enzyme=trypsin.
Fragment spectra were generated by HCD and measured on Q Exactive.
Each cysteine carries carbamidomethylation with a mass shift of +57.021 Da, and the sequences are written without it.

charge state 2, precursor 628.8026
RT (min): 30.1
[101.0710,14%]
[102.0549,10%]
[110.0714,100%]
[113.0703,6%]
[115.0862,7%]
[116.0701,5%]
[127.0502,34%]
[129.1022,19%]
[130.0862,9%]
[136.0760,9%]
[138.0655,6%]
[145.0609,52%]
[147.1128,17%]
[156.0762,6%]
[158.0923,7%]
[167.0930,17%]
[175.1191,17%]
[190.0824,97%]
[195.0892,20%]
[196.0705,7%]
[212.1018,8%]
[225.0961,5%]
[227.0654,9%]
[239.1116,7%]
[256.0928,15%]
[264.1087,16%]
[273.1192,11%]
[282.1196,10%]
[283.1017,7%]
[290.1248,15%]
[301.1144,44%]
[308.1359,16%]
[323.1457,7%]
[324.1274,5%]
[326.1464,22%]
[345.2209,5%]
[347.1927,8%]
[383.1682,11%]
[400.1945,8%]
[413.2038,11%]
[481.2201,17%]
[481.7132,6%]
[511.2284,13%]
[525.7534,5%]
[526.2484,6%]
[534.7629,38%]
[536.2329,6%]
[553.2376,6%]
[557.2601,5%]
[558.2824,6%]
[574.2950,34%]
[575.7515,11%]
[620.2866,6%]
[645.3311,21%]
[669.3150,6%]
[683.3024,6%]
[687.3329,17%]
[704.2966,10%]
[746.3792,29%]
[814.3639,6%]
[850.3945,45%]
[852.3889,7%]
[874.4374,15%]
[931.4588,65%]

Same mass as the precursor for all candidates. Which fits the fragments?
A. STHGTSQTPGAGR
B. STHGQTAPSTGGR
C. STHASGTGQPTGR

B. Tally of matched b and y ions: 6 for A, 10 for B and 4 for C.

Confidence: very high, 99%
Peak assignments: 175.1191 y_1 | 574.2950 y_6 | 645.3311 y_7 | 746.3792 y_8 | 874.4374 y_9 | 931.4588 y_10 | 534.7629 y_11^2 | 326.1464 b_3 | 383.1682 b_4 | 511.2284 b_5 | 158.0923 y_1-NH3 | 525.7534 y_11-H2O^2 | 526.2484 y_11-NH3^2 | 308.1359 b_3-H2O | 620.2866 precursor-NH3^2 | 323.1457 internal HGQ | 101.0710 Imm-Q | 110.0714 Imm-H